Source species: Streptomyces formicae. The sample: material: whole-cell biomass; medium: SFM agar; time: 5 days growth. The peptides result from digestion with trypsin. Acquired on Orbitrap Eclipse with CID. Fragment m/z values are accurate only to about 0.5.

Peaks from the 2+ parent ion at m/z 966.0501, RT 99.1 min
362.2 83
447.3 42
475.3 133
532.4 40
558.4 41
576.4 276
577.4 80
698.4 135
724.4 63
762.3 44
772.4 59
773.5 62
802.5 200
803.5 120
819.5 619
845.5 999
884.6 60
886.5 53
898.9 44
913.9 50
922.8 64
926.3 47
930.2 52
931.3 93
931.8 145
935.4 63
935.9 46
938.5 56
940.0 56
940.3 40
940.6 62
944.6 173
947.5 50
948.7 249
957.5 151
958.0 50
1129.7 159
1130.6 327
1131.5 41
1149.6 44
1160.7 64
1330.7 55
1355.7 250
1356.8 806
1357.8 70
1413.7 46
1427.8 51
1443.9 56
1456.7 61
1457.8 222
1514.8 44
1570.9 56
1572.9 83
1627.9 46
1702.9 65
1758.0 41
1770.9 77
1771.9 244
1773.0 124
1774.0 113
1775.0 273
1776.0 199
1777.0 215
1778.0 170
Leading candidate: (tmtpro)-GLTPEPFLGLIEANR
Reliability: 90%
Other candidates: none
Modifications: a TMTpro tag on the N-terminus | Chemical formula: C82[13C]7H144N20[15N]2O25 | Monoisotopic mass: 1930.0849 Da | Share of listed intensity explained: 19% | Bonds covered: 5 of 14 | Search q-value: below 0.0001 | Organism: Streptomyces formicae | Order taken from the database: P4-E5, P6-L8, G9-R15
Peak annotations:
576.4,b3
1355.7,y12
802.5,b5
1129.7,y10
698.4,y6-NH3
475.3,b2
803.5,b5 13C
362.2,b1
577.4,b3 13C
1456.7,y13
772.4,y7
447.3,a2
558.4,b3-H2O